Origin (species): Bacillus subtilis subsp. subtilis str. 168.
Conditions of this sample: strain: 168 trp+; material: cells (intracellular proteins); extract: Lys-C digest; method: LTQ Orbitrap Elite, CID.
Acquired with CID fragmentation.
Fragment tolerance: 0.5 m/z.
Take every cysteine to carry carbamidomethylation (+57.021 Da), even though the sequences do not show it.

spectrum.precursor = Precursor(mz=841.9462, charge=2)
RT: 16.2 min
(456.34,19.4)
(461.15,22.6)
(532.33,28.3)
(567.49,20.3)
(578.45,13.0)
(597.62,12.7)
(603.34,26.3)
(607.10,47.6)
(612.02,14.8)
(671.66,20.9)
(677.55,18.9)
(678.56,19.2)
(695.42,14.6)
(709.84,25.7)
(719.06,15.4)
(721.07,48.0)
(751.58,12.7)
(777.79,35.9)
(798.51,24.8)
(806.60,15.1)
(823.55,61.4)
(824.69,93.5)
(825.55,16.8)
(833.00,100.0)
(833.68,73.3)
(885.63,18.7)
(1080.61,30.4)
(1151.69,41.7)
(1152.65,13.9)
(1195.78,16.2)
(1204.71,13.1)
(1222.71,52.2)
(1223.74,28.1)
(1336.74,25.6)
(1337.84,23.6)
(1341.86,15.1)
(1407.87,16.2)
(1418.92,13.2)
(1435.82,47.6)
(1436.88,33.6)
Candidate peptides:
* EIVEGNRGPQAANVTK | 99%
Modified residues: none; Chemical formula: C70H119N23O25; Calculated mass: 1681.8747 Da; Intensity explained: 60%; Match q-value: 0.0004; Source protein: Cold shock protein CspB (cspB, P32081); Position in protein: 50-65; Observed mass: 1681.878 Da; Termini: one end was not made by the enzyme
Peaks accounted for: [(532.33, "y5"), (578.45, "y11++"), (603.34, "y6"), (607.10, "y12++"), (612.02, "b12++"), (671.66, "y13++"), (721.07, "y14++"), (777.79, "y15++"), (798.51, "b7"), (833.00, "precursor-H2O++"), (885.63, "y9"), (1080.61, "b10"), (1151.69, "b11"), (1152.65, "b11 iso1"), (1195.78, "y12-NH3"), (1204.71, "b12-H2O"), (1222.71, "b12"), (1223.74, "b12 iso1"), (1336.74, "b13"), (1337.84, "b13 iso1"), (1341.86, "y13"), (1435.82, "b14"), (1436.88, "b14 iso1")]